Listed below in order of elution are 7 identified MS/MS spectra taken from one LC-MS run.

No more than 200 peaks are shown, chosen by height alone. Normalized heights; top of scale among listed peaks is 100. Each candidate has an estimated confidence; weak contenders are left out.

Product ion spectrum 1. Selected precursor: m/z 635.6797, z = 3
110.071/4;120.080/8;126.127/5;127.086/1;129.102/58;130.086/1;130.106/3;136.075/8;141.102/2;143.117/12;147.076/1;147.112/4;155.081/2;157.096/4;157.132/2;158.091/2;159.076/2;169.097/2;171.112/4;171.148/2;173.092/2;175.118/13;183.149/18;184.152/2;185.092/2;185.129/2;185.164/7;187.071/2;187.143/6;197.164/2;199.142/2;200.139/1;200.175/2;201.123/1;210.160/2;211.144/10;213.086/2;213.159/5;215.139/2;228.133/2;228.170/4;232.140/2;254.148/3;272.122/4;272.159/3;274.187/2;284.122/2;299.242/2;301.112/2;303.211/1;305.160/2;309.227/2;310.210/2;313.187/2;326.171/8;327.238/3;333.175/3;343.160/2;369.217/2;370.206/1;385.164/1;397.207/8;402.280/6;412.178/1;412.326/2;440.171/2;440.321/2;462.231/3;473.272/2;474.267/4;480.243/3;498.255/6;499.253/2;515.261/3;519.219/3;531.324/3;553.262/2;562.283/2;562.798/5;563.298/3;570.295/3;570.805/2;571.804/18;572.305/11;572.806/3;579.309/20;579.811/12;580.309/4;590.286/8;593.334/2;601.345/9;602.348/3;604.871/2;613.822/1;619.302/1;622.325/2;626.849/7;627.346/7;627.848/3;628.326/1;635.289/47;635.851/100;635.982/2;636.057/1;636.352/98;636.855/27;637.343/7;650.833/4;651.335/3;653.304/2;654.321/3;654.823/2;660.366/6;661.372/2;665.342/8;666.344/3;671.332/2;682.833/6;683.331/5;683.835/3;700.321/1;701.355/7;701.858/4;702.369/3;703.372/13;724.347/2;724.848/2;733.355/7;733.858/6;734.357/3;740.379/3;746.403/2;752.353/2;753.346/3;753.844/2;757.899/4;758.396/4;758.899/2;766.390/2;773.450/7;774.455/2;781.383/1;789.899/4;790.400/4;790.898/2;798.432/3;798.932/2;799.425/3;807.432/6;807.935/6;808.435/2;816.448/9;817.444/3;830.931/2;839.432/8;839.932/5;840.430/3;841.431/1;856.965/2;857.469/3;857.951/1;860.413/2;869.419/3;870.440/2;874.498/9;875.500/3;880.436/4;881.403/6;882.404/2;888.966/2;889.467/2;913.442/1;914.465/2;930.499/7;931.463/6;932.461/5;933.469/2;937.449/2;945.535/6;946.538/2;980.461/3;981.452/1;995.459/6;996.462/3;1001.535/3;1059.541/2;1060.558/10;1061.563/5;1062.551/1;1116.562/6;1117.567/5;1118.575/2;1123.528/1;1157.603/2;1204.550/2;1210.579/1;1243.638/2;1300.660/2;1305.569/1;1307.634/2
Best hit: KVVLTGPSKDNTPM[Oxidation]FVR (99%)
Fragment assignments:
y1: 175.12
b2-NH3: 211.14
y5-CH4SO: 601.35
y5: 665.34
imm F: 120.08
y15++: 839.43
y13-CH4SO++: 701.36
y13++: 733.36
y8-CH4SO: 931.46
y15-CH4SO++: 807.43
y15-CH4SO++ isotope: 807.94
y12++: 682.83
b13-H2O++: 660.37
y13++ isotope: 733.86
y8: 995.46
y15++ isotope: 839.93
y12++ isotope: 683.33
y8-CH4SO isotope: 932.46
y14++: 789.90
y14++ isotope: 790.40
y14-CH4SO++: 757.90
y7: 880.44
y13-CH4SO++ isotope: 701.86
y12-CH4SO++: 650.83
y14-CH4SO++ isotope: 758.40
b2: 228.17
y11++: 654.32
y5-CH4SO isotope: 602.35
y5++: 333.18
y15++ 2nd isotope: 840.43
y12-CH4SO++ isotope: 651.34
y12++ 2nd isotope: 683.84
y5 isotope: 666.34
y8 isotope: 996.46
y13++ 2nd isotope: 734.36
y16-CH4SO++ isotope: 857.47
internal-LTG: 272.16
internal-LTG-H2O: 254.15
b3: 327.24
b2-H2O: 210.16
y2: 274.19
y11++ isotope: 654.82
y15-CH4SO++ 2nd isotope: 808.44
internal-PSK: 313.19
y16++ isotope: 889.47
y14++ 2nd isotope: 790.90
a2: 200.18
y11-CH4SO++: 622.33
b4: 440.32
b3-H2O: 309.23
y16++: 888.97
internal-TGPS: 343.16
y16-CH4SO++: 856.97
y9++: 562.28
y8-CH4SO 2nd isotope: 933.47
y1-NH3: 158.09
a4: 412.33
y11-CH4SO: 1243.64
y13-NH3++: 724.85
y14-CH4SO++ 2nd isotope: 758.90
y12-CH4SO: 1300.66
y6: 766.39
y11: 1307.63
a3: 299.24
y13-H2O++: 724.35
b3-NH3: 310.21
y10: 1210.58
internal-GPSK: 370.21
y14-NH3++: 781.38

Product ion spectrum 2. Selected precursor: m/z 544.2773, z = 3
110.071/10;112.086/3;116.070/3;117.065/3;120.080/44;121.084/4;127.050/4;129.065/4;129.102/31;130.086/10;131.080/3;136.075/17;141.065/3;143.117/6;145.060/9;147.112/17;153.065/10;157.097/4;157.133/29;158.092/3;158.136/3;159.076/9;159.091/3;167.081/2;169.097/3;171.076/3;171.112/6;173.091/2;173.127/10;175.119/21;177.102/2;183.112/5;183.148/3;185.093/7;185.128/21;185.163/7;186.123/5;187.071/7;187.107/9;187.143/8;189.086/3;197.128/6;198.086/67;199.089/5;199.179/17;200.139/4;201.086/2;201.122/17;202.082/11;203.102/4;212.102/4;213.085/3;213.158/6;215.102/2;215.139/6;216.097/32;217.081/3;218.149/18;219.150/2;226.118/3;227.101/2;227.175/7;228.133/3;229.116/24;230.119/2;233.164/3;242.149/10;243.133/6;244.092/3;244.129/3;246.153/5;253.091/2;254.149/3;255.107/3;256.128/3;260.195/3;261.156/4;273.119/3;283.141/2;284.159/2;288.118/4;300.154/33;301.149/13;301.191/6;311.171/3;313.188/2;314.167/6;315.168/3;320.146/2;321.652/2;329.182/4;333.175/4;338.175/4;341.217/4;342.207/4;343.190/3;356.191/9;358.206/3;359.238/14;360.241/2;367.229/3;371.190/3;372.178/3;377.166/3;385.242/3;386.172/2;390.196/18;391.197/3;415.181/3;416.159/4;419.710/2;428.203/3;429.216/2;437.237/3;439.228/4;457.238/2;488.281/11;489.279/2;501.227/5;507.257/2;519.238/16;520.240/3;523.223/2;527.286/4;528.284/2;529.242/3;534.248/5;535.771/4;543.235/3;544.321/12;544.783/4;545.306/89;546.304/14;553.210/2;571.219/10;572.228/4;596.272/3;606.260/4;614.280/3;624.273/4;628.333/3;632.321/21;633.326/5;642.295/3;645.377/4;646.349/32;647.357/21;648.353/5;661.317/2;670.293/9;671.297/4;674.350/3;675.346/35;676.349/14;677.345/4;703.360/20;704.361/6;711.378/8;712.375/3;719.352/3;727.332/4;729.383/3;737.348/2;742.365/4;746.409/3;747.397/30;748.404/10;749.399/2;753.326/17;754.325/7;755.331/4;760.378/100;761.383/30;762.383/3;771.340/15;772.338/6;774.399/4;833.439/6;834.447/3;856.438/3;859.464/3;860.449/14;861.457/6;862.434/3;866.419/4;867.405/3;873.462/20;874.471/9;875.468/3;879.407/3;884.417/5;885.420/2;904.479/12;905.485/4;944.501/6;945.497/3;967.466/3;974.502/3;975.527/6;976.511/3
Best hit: FGNHDVTLTTGEIAR (99%)
Fragment assignments:
imm F: 120.08
internal-GEI: 300.15
y6: 646.35
y7: 747.40
y1: 175.12
y6 isotope: 647.36
b7-H2O: 753.33
b7: 771.34
y3: 359.24
y4: 488.28
imm H: 110.07
y7 isotope: 748.40
b5: 571.22
b6: 670.29
b7-H2O isotope: 754.33
b7 isotope: 772.34
internal-EIA: 314.17
y9-NH3: 944.50
y2: 246.15
b8: 884.42
b8-H2O: 866.42
internal-TGE: 288.12
y5-H2O: 527.29
b6 isotope: 671.30
y14++: 742.37
y3-NH3: 342.21
imm F isotope: 121.08
b7-H2O 2nd isotope: 755.33
y1-NH3: 158.09
b9-H2O: 967.47
internal-GEIA: 371.19
b7-H2O++: 377.17
y6-H2O: 628.33
b8-NH3: 867.41
y9-NH3 isotope: 945.50
y7-H2O: 729.38
a6: 642.30
imm R-NH3: 112.09
y3 isotope: 360.24
b7++: 386.17
b8 isotope: 885.42
y5-H2O isotope: 528.28
b5-H2O: 553.21
a2: 177.10

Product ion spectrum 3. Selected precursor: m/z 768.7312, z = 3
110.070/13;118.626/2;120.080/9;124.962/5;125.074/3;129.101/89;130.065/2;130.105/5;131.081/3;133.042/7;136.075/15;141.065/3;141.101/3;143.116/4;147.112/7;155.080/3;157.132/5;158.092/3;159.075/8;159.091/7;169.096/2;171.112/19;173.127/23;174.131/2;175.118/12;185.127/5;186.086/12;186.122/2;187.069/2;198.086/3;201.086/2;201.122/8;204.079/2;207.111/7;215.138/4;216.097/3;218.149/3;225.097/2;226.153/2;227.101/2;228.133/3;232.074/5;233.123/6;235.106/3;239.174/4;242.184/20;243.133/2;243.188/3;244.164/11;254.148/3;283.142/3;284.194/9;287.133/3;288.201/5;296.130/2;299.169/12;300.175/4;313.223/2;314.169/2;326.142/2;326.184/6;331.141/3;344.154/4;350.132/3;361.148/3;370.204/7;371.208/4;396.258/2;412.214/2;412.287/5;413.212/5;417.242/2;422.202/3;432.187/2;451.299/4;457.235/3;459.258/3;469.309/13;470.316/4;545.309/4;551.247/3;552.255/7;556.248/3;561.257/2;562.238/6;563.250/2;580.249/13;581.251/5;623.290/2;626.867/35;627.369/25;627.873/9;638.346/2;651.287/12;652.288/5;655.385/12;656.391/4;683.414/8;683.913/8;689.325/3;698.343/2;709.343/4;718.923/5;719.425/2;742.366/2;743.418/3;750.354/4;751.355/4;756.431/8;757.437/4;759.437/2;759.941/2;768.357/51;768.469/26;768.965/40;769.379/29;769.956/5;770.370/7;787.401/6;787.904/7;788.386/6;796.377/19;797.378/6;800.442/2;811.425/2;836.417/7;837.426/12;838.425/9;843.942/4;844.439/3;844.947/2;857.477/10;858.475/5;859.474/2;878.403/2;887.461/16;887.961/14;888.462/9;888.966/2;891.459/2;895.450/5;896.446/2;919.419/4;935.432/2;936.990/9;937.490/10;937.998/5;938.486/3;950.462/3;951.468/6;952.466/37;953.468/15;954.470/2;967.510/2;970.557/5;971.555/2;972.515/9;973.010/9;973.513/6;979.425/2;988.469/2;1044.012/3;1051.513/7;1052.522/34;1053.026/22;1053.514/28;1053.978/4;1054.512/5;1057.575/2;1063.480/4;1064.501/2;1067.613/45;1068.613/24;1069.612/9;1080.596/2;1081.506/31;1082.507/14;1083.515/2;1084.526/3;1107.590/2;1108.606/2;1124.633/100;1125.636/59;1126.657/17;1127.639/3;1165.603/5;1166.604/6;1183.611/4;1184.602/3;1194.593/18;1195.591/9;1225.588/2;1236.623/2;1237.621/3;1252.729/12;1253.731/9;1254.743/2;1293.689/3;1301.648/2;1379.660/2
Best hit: TVC[Carbamidomethyl]AVSLGYRLPEDSNAARPK (99%)
Fragment assignments:
y1-H2O: 129.10
y19++: 1052.52
a2: 173.13
y19++ isotope: 1053.03
y16++: 887.46
imm Y: 136.08
y16++ isotope: 887.96
y2: 244.16
y17++ isotope: 937.49
y18++ isotope: 973.01
y16++ 2nd isotope: 888.46
y18++: 972.52
y17++: 936.99
b2: 201.12
imm C(cam): 133.04
y14++ isotope: 787.90
y1: 147.11
b8-H2O: 770.37
y14++: 787.40
b9: 951.47
b8: 788.39
y18++ 2nd isotope: 973.51
y1-H2O isotope: 130.11
y17++ 2nd isotope: 938.00
y15++: 843.94
b3: 361.15
y7: 743.42
y15++ isotope: 844.44
y19-NH3++: 1044.01
y10: 1084.53
b4: 432.19
y16++ 3rd isotope: 888.97
y2-H2O: 226.15
a2 isotope: 174.13
y15++ 2nd isotope: 844.95
Likely co-fragmented peptide: VAIKGPLTTPVGGGIR/2 at m/z 768.47, with b2 171.11, y1 175.12, b3 284.19, y2 288.20, b4 412.29, b5 469.31, y7 655.39, y8 756.43, y9 857.48, y10 970.56, y11 1067.61, y12 1124.63, y13 1252.73

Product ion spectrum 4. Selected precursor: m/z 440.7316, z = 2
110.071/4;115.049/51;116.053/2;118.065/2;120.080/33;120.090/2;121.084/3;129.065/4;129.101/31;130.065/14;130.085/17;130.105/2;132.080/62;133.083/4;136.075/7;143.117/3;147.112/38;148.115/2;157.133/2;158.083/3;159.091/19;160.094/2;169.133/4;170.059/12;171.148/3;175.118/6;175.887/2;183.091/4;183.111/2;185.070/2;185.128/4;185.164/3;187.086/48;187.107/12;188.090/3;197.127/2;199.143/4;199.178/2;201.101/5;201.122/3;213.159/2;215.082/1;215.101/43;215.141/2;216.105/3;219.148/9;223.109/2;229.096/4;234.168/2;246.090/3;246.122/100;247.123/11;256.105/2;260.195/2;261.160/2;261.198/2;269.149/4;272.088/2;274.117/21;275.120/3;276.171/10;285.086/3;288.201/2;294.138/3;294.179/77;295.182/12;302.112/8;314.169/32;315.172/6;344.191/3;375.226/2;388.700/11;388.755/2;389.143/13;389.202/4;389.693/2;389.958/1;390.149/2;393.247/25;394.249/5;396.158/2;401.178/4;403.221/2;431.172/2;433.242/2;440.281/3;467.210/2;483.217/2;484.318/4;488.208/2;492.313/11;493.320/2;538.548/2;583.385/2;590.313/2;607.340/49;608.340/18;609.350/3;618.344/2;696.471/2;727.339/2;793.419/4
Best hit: SWDVVFK (99%)
Fragment assignments:
a2: 246.12
y2: 294.18
y5: 607.34
internal-DV: 215.10
y1: 147.11
imm F: 120.08
internal-DVV: 314.17
y1-H2O: 129.10
y3: 393.25
b2: 274.12
imm W: 159.09
y5 isotope: 608.34
y1-NH3: 130.09
b3: 389.14
y2 isotope: 295.18
internal-DV-CO: 187.11
y4: 492.31
a2 isotope: 247.12
y6-NH3++: 388.70
y2-H2O: 276.17
internal-WD: 302.11
internal-DVV isotope: 315.17
y3 isotope: 394.25
y6: 793.42
y6-NH3++ isotope: 389.20
internal-WDV: 401.18
internal-VV: 199.14
imm F isotope: 121.08
internal-DV isotope: 216.11
b2 isotope: 275.12
internal-VV-CO: 171.15
b4: 488.21
y5-NH3: 590.31
y4 isotope: 493.32
y1 isotope: 148.12
y1-H2O isotope: 130.11
imm W isotope: 160.09
b2-H2O: 256.11

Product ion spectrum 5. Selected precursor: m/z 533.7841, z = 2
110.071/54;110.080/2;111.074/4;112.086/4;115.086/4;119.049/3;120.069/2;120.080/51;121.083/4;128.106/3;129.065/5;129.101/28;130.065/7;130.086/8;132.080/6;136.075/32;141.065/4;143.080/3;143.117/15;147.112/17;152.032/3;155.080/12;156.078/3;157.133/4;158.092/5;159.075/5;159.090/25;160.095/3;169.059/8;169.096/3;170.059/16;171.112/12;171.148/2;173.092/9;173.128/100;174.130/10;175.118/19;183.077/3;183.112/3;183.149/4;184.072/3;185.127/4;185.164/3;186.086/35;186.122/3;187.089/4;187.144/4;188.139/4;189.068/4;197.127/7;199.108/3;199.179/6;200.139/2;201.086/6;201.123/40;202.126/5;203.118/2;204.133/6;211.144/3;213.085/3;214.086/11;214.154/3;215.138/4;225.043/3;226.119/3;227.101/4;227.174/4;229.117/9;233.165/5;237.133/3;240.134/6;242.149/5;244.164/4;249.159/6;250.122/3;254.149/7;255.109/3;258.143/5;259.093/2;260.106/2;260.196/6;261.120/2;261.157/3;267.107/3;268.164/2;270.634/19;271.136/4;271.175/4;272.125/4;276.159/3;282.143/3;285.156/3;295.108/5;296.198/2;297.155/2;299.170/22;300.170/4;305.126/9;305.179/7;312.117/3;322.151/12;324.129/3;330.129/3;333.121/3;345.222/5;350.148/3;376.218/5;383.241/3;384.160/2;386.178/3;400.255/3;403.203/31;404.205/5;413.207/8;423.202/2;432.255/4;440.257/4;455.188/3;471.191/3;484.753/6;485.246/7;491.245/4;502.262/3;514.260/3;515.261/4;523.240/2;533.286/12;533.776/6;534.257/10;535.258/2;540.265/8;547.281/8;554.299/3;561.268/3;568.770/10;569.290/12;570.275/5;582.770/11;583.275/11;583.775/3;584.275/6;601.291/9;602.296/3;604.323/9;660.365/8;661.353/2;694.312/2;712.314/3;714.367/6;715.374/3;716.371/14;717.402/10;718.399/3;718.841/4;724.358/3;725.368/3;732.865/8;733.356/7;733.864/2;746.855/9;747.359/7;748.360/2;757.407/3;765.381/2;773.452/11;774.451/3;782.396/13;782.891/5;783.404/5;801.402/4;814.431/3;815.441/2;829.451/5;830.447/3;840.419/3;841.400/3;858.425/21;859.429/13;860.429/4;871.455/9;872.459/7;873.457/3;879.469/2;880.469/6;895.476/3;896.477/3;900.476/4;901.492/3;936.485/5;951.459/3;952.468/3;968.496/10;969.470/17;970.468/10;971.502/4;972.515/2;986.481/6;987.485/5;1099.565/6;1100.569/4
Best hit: WYLLDATGK (90%)
Fragment assignments:
imm Y: 136.08
y1-H2O: 129.10
imm W: 159.09
y1: 147.11
a2: 322.15
y7: 717.40
y6: 604.32
y1-NH3: 130.09
y3: 305.18
y2: 204.13
y8: 880.47
precursor++: 533.78
y4: 376.22
y5: 491.25
b2: 350.15
y2-H2O: 186.12
imm W isotope: 160.10
y7 isotope: 718.40

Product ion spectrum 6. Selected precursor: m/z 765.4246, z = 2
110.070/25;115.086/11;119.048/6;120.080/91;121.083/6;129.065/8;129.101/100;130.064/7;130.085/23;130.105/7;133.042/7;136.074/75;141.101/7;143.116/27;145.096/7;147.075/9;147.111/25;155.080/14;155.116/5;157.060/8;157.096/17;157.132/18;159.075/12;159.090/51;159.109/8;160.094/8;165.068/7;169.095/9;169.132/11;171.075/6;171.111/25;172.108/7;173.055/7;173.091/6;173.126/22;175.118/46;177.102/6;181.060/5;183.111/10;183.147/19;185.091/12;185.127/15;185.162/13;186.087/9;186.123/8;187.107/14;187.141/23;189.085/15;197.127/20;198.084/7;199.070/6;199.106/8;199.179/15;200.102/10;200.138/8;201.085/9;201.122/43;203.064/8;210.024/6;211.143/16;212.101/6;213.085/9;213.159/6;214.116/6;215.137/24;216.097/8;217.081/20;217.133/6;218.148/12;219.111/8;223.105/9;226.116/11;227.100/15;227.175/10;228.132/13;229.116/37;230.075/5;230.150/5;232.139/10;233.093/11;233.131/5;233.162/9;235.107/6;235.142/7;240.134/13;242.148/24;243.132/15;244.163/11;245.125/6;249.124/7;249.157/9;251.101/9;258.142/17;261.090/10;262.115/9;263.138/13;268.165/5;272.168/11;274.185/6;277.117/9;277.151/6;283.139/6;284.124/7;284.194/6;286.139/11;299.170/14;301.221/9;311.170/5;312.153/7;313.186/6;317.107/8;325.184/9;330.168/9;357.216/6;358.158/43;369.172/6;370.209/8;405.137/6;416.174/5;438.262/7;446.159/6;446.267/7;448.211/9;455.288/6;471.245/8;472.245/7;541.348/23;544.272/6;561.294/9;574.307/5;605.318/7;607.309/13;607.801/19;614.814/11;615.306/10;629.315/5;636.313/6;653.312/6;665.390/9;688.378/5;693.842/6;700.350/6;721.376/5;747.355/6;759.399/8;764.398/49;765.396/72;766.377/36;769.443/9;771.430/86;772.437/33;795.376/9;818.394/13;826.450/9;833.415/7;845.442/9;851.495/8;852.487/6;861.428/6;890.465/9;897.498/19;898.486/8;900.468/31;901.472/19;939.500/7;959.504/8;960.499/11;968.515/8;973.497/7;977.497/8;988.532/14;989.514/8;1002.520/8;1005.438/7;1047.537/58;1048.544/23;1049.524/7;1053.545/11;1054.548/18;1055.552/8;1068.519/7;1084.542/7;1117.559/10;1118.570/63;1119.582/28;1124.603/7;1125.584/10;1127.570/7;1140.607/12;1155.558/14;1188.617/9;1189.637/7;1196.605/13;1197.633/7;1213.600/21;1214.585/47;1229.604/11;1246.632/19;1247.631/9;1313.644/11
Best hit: LGIQAFEPILSEGR (90%)
Fragment assignments:
imm F: 120.08
y7: 771.43
y10: 1118.57
y9: 1047.54
y1: 175.12
y7 isotope: 772.44
y8: 900.47
y10 isotope: 1119.58
a2: 143.12
b2: 171.11
y9 isotope: 1048.54
y8 isotope: 901.47
y11: 1246.63
internal-GIQ: 299.17
y11-NH3: 1229.60
y11-H2O++: 614.81
y2: 232.14
y11-NH3++: 615.31
y4: 448.21
y5: 561.29
y11 isotope: 1247.63
b7: 759.40
imm F isotope: 121.08
internal-IQA: 313.19
b3: 284.19
y5-NH3: 544.27

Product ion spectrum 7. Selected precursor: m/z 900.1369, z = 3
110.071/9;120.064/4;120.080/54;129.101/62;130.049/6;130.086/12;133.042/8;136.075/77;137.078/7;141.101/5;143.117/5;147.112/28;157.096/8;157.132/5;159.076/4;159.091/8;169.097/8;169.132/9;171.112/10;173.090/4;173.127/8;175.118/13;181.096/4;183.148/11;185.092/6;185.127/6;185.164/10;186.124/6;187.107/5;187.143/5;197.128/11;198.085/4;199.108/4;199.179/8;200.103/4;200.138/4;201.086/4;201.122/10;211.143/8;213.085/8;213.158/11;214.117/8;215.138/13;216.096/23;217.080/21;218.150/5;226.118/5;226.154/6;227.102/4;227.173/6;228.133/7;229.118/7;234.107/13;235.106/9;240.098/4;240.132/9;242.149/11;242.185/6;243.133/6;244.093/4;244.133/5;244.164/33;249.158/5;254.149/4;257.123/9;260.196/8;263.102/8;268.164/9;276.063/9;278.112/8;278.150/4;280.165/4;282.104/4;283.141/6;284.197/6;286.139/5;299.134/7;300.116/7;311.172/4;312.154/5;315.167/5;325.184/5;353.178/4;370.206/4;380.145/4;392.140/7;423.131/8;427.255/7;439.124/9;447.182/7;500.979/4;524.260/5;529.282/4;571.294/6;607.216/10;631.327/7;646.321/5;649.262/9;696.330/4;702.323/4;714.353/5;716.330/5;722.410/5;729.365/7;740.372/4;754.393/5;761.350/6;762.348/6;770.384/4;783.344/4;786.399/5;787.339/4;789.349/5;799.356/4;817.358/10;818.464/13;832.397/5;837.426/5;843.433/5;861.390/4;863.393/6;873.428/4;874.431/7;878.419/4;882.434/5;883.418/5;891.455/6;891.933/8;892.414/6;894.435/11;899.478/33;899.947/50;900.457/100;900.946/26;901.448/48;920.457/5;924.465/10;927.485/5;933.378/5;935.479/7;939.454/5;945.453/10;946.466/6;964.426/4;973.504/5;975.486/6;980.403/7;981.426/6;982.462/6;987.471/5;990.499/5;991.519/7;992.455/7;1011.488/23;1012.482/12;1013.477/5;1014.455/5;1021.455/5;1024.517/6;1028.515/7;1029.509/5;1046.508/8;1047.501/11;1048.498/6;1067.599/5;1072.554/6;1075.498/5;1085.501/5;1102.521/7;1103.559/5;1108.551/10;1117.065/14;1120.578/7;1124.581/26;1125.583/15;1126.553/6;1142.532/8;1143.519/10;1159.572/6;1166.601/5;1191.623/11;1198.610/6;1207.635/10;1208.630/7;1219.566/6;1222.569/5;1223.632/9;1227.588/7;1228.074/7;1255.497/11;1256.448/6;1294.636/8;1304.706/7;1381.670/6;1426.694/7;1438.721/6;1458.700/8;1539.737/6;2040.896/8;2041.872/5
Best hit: KEM[Oxidation]LQDIATLTGGTVISSDLGYELK (90%)
Fragment assignments:
imm Y: 136.08
y1-H2O: 129.10
y1: 147.11
y10: 1124.58
internal-TGG: 216.10
y9: 1011.49
y10 isotope: 1125.58
y1-NH3: 130.09
precursor-NH3+++: 894.44
y8: 924.47
b8: 945.45
b2-H2O: 240.13
y11: 1223.63
y2: 260.20
b14-NH3: 1458.70
b9: 1046.51
b7: 874.43
imm Y isotope: 137.08
b9-H2O: 1028.52
b14-H2O++: 729.37
b6: 761.35
y2-H2O: 242.19
b6 isotope: 762.35
y14: 1438.72
b10-H2O++: 571.29
y6: 722.41
internal-DLG: 286.14
b5: 646.32
y7: 837.43
b9-H2O isotope: 1029.51
internal-GGTV: 315.17
y15++: 770.38
internal-TGG-H2O: 198.09

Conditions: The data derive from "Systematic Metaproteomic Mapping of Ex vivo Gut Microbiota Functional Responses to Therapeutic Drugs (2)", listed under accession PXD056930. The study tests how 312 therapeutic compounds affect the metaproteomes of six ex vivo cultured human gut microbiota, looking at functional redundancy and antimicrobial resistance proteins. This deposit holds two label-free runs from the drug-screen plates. The digesting enzyme was trypsin. Measured on Orbitrap Exploris 480 (HCD).